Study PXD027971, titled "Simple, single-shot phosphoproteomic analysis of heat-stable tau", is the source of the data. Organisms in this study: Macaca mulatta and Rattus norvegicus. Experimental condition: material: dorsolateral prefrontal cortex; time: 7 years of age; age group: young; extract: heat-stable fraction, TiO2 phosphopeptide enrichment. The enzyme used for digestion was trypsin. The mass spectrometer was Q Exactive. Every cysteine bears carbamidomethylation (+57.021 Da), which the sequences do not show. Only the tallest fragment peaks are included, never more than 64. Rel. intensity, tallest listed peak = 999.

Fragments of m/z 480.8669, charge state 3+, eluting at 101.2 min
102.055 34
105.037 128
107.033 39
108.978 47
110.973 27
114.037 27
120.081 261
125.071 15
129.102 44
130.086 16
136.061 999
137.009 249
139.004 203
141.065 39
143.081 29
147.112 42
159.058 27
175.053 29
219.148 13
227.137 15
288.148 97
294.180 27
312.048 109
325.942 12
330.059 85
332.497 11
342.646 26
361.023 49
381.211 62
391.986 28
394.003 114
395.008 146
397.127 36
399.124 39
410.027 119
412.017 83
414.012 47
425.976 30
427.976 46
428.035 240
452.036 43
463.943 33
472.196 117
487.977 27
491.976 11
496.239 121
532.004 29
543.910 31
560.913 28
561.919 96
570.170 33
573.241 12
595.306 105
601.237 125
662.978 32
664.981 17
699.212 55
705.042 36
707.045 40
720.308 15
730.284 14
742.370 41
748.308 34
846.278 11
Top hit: RMS[Phospho]DEFVDSFK, confident
Monoisotopic mass: 1439.5792 Da | Matched intensity: 26% | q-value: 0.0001 | Neutral mass: 1439.579 Da | Stretches of unproven order: R1-M2, S3-D4
Peak identities:
* 120.081 = F immonium
* 601.237 = b5-H3PO4+
* 496.239 = y4+
* 472.196 = b4-H3PO4+
* 595.306 = y5+
* 288.148 = b2+
* 381.211 = y3+
* 699.212 = b5+
* 129.102 = y1-H2O+
* 147.112 = y1+
* 742.370 = y6+
* 102.055 = E immonium
* 748.308 = b6-H3PO4+
* 570.170 = b4+
* 294.180 = y2+
* 130.086 = y1-NH3+
* 846.278 = b6+